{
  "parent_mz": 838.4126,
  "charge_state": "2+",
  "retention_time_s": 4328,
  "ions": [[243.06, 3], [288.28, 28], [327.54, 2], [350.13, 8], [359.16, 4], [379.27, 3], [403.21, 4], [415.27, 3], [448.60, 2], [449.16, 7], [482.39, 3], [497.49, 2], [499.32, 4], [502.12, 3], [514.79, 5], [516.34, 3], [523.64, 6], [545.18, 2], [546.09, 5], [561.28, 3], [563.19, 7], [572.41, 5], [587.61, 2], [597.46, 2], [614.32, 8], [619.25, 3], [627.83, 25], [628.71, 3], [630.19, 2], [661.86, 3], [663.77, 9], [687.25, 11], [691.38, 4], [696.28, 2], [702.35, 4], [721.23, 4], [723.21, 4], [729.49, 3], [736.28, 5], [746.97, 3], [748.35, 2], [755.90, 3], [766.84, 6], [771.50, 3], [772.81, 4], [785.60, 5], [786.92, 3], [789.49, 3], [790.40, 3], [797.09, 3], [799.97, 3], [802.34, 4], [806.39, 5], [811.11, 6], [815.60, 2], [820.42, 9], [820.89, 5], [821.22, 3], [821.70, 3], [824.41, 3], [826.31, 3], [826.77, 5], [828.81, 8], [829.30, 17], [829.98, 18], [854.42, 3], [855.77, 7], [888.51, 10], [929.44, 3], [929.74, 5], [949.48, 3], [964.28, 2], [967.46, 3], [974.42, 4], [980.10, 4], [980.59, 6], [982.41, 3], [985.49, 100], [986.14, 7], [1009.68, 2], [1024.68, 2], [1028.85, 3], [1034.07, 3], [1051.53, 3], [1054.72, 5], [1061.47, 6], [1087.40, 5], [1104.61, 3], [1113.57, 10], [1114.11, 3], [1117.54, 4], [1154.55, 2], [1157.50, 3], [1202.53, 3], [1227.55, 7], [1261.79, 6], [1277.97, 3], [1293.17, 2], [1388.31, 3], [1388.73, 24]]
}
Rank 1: SFDVNKPGEEVADLR, 0.99
Mods: none; Molecular formula: C72H114N20O26; Monoisotopic mass: 1674.8213 Da; Error: -6.4 ppm; Source protein: protein-synthesizing GTPase (AB1Y20_012832, A0AB34ILW7); Observed mass: 1674.811 Da; Order not shown by the fragments: S1-D3, G8-E9, E10-V11, L14-R15
Annotated peaks: y2 = 288.28, y3 = 403.21, y6 = 702.35, y8 = 888.51, y9 = 985.49, y10 = 1113.57, y11 = 1227.55, y11++ = 614.32, y12++ = 663.77, b3 = 350.13, b4 = 449.16, b5 = 563.19, b6 = 691.38, b9 = 974.42, b11 = 1202.53, b13 = 1388.73, y9-H2O = 967.46, b5-H2O = 545.18, p-H2O++ = 829.30

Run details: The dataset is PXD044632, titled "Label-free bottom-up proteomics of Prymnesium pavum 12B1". The sample derives from Prymnesium parvum. Lyophilized cells lysed in urea/SDS buffer, sonicated, reduced (DTT), alkylated (IAA), trypsin digested; nanoLC C18 (150 mm) 183-min gradient, Orbitrap Fusion positive mode, data-dependent HCD with ion-trap MS2. Recorded for this sample: strain: 12B1; material: lyophilized cell pellet; extract: tryptic peptides (urea/SDS lysate). The sample was digested using trypsin. The instrument in this experiment was Orbitrap Fusion; ions were fragmented by CID. Fragment m/z values are accurate only to about 0.5.